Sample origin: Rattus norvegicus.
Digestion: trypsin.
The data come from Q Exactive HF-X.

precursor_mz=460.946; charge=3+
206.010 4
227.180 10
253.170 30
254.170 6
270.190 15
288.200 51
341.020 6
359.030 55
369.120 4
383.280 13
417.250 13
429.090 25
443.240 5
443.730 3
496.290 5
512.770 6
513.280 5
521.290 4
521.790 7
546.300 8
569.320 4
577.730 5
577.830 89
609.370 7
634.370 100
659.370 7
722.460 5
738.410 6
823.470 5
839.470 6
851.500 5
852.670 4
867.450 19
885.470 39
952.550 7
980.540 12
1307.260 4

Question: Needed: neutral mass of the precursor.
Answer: Subtract 1.00728 from the m/z and multiply the result by 3: 1379.816 Da.

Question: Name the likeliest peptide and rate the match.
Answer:
* ILLRPELEELR	99%

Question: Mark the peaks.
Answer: 288.200 -> y2+ | 383.280 -> internal LLR | 417.250 -> y3+ | 443.240 -> y7++ | 496.290 -> internal LRPE | 512.770 -> y8-NH3++ | 521.290 -> y8++ | 569.320 -> y9-NH3++ | 577.830 -> y9++ | 634.370 -> y10++ | 659.370 -> y5+ | 722.460 -> b6+ | 867.450 -> y7-H2O+ | 885.470 -> y7+